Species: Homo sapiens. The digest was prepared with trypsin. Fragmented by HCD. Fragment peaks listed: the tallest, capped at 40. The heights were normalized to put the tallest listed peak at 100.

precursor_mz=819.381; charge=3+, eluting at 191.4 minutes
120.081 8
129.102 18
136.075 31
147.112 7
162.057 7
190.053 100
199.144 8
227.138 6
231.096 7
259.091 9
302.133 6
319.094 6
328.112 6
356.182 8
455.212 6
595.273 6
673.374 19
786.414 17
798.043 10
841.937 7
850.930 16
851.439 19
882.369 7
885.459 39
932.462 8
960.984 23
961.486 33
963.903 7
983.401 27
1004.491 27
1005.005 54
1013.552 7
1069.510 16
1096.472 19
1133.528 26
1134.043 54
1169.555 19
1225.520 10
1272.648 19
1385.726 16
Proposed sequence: (carb)-M(ox)EESGYESVLC(cam)VKPDVHVYR (very strong, 99%)
Modified residues: carbamylation on the N-terminus, oxidation on M1 and carbamidomethylation on C11 | Calculated monoisotopic mass: 2455.1148 Da | Share of listed intensity explained: 43% | Bonds covered: 11 of 19 | Protein: Adaptin ear-binding coat-associated protein 2 (NECAP2, Q9NVZ3) | Stretches of unproven order: S8-V9, C11-V12, P14-D15, V16-R20
Ion assignments: Y immonium (136.075), y5 (673.374), y13^2 (786.414), precursor-CH4SO^3 (798.043), y14-H2O^2 (841.937), y14^2 (850.930), y14^2 13C (851.439), y7 (885.459), y15^2 (932.462), y16^2 (960.984), y16^2 13C (961.486), y17^2 (1004.491), y8 (1013.552), y19^2 (1133.528), y10 (1272.648), y11 (1385.726)